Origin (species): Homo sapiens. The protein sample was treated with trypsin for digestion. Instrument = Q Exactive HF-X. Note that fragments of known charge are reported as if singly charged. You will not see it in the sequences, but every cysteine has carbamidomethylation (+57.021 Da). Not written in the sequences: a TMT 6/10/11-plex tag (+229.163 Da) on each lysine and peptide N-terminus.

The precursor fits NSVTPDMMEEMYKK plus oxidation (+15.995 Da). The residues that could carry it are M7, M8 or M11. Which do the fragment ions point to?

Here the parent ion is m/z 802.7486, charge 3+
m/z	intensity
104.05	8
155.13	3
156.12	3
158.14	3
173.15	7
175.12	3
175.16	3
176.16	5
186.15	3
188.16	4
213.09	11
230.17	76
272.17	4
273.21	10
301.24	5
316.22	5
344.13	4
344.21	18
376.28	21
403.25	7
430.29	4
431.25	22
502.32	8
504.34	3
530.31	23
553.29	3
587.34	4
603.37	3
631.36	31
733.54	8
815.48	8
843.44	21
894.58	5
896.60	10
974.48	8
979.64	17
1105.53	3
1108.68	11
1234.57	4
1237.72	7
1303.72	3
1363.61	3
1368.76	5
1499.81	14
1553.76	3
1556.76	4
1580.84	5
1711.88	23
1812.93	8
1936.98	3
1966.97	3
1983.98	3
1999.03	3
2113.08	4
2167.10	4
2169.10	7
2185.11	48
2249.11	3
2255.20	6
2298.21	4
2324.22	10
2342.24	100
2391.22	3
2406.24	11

Modification site M11, peptide NSVTPDMMEEM(ox)YKK. Take b8 at 1105.53, b9 at 1234.57 and b10 at 1363.61: this evidence fits M11 and not M8. It is M11, and not M7, that fits b7 at 974.48, b8 at 1105.53 and b9 at 1234.57.

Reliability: very high, 99%
Annotated peaks: [(104.05, "immonium M"), (230.17, "whole tag"), (316.22, "a1"), (344.13, "internal PDM"), (344.21, "b1"), (376.28, "y1"), (403.25, "a2"), (431.25, "b2"), (502.32, "a3"), (530.31, "b3"), (603.37, "a4"), (631.36, "b4"), (733.54, "y2"), (843.44, "b6"), (896.60, "y3"), (974.48, "b7"), (979.64, "y4-64"), (1105.53, "b8"), (1108.68, "y5-64"), (1234.57, "b9"), (1237.72, "y6-64"), (1363.61, "b10"), (1368.76, "y7-64"), (1499.81, "y8-64"), (1711.88, "y10-64"), (1812.93, "y11-64"), (1966.97, "b13-64"), (1999.03, "y13-64"), (2406.24, "parent")]